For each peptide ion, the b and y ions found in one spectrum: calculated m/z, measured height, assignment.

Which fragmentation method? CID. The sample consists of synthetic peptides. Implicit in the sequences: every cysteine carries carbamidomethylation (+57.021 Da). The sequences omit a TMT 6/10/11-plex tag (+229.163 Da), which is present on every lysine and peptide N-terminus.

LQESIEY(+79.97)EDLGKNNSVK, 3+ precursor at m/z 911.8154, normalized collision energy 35
343.254  7.0 <b1+>
376.276  18.0 <y1+>
395.735  1.0 <y5++>
471.313  5.0 <b2+>
475.344  3.0 <y2+>
562.376  4.0 <y3+>
574.364  9.0 <y6++>
600.355  11.0 <b3+>
602.874  6.0 <y7++>
659.416  100.0 <y8++>
676.419  6.0 <y4+>
687.387  8.0 <b4+>
716.930  12.0 <y9++>
781.451  4.0 <y10++>
790.462  9.0 <y5+>
800.472  8.0 <b5+>
902.966  29.0 <y11++>
929.514  7.0 <b6+>
967.487  2.0 <y12++>
972.492  8.0 <b12++>
1024.029  5.0 <y13++>
1029.513  8.0 <b13++>
1067.545  10.0 <y14++>
1086.535  7.0 <b14++>
1130.051  4.0 <b15++>
1132.067  3.0 <y15++>
1147.720  5.0 <y6+>
1172.544  4.0 <b7+>
1179.585  4.0 <b16++>
1204.741  8.0 <y7+>
1301.586  4.0 <b8+>
1317.825  2.0 <y8+>
1416.613  26.0 <b9+>
1529.697  2.0 <b10+>
1586.719  1.0 <b11+>

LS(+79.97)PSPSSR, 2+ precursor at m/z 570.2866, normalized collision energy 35
175.119  1.0 <y1+>
262.151  1.0 <y2+>
315.664  1.0 <y6++>
343.254  4.0 <b1+>
446.236  27.0 <y4+>
510.253  26.0 <b2+>
533.268  1.0 <y5+>
630.321  100.0 <y6+>
694.337  3.0 <b4+>
797.319  1.0 <y7+>

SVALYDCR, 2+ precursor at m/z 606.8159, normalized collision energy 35
317.202  4.0 <b1+>
335.150  79.0 <y2+>
416.271  4.0 <b2+>
487.308  6.0 <b3+>
600.392  7.0 <b4+>
726.324  1.0 <y5+>
763.455  5.0 <b5+>
797.361  3.0 <y6+>
878.482  100.0 <b6+>
896.429  2.0 <y7+>
1038.513  2.0 <b7+>

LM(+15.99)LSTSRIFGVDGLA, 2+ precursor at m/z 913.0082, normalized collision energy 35
343.254  3.0 <b1+>
375.187  1.0 <y4+>
490.290  1.0 <b2+>
517.785  2.0 <y10++>
603.374  1.0 <b3+>
647.873  2.0 <b9++>
668.367  2.0 <y13++>
676.384  3.0 <b10++>
678.346  1.0 <y7+>
725.918  10.0 <b11++>
783.432  100.0 <b12++>
791.453  2.0 <b5+>
811.942  7.0 <b13++>
868.484  8.0 <b14++>
1034.587  3.0 <b7+>
1135.611  2.0 <y11+>
1147.671  1.0 <b8+>
1222.643  4.0 <y12+>
1294.739  2.0 <b9+>
1335.727  2.0 <y13+>
1450.829  2.0 <b11+>
1482.762  2.0 <y14+>

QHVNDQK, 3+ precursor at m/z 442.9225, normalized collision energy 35
248.147  35.0 <b2++>
252.671  2.0 <y2++>
297.682  32.0 <b3++>
310.184  5.0 <y3++>
354.703  47.0 <b4++>
358.229  21.0 <b1+>
367.206  12.0 <y4++>
376.276  53.0 <y1+>
412.217  83.0 <b5++>
416.740  21.0 <y5++>
476.246  22.0 <b6++>
485.269  7.0 <y6++>
495.288  100.0 <b2+>
504.334  49.0 <y2+>
594.356  25.0 <b3+>
619.361  40.0 <y3+>
708.399  3.0 <b4+>
733.404  38.0 <y4+>
823.426  2.0 <b5+>
832.473  2.0 <y5+>

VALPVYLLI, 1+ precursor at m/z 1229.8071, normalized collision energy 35
400.276  12.0 <b2+>
513.360  43.0 <b3+>
610.413  3.0 <b4+>
709.481  24.0 <b5+>
717.455  6.0 <y6+>
830.539  3.0 <y7+>
872.544  46.0 <b6+>
985.628  85.0 <b7+>
1098.712  100.0 <b8+>

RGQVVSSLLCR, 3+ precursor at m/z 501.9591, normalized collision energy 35
175.119  22.6 <y1+>
193.639  6.5 <b1++>
222.150  4.8 <b2++>
281.163  1.6 <y4++>
286.179  14.5 <b3++>
335.150  33.9 <y2+>
368.195  3.2 <y6++>
385.248  29.0 <b5++>
386.271  4.8 <b1+>
417.729  4.8 <y7++>
428.764  19.4 <b6++>
443.293  11.3 <b2+>
448.234  45.2 <y3+>
467.263  8.1 <y8++>
472.280  90.3 <b7++>
528.822  70.9 <b8++>
531.292  1.6 <y9++>
559.803  6.5 <y10++>
561.318  27.4 <y4+>
571.351  29.0 <b3+>
585.364  80.7 <b9++>
648.350  37.1 <y5+>
665.379  67.7 <b10++>
670.420  12.9 <b4+>
735.382  100.0 <y6+>
769.488  6.5 <b5+>
834.450  27.4 <y7+>
856.520  3.2 <b6+>
933.519  3.2 <y8+>
943.552  6.5 <b7+>
1056.636  4.8 <b8+>
1118.599  3.2 <y10+>
1169.720  1.6 <b9+>

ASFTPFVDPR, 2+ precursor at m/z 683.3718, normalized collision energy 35
272.172  69.0 <y2+>
535.308  1.0 <b3+>
636.355  4.0 <b4+>
979.545  1.0 <b7+>
1094.572  100.0 <b8+>

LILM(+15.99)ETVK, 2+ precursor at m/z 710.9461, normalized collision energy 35
343.254  87.0 <b1+>
376.276  81.0 <y1+>
456.338  100.0 <b2+>
475.344  39.0 <y2+>
569.422  88.0 <b3+>
576.392  65.0 <y3+>
705.434  17.0 <y4+>
716.458  5.0 <b4+>
845.500  35.0 <b5+>
852.470  38.0 <y5+>
946.548  19.0 <b6+>
965.554  59.0 <y6+>
1045.616  32.0 <b7+>
1078.638  48.0 <y7+>

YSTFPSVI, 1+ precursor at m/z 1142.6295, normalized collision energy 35
393.234  9.0 <b1+>
415.255  2.0 <y4+>
480.266  13.0 <b2+>
562.324  2.0 <y5+>
581.313  36.0 <b3+>
728.382  100.0 <b4+>
825.434  4.0 <b5+>
912.466  26.0 <b6+>
1011.535  68.0 <b7+>

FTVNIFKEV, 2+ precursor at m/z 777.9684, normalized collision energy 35
376.231  1.0 <y4++>
377.239  20.0 <b1+>
478.286  21.0 <b2+>
577.355  17.0 <b3+>
604.387  19.0 <y3+>
654.908  42.0 <b7++>
691.398  33.0 <b4+>
719.429  100.0 <b8++>
751.455  40.0 <y4+>
804.482  23.0 <b5+>
864.539  14.0 <y5+>
951.550  13.0 <b6+>
978.582  38.0 <y6+>
1077.651  20.0 <y7+>
1178.698  34.0 <y8+>
1308.808  1.0 <b7+>

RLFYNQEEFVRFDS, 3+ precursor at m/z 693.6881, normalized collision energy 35
386.271  7.7 <b1+>
405.247  7.7 <b4++>
462.269  23.1 <b5++>
524.246  23.1 <y4+>
526.298  53.8 <b6++>
590.819  69.2 <b7++>
623.315  23.1 <y5+>
635.789  7.7 <y10++>
646.424  23.1 <b3+>
655.341  92.3 <b8++>
728.875  53.8 <b9++>
770.383  100.0 <y6+>
778.409  46.2 <b10++>
809.487  15.4 <b4+>
856.460  7.7 <b11++>
899.426  61.5 <y7+>
923.530  23.1 <b5+>
1028.468  30.8 <y8+>
1051.589  7.7 <b6+>
1156.527  15.4 <y9+>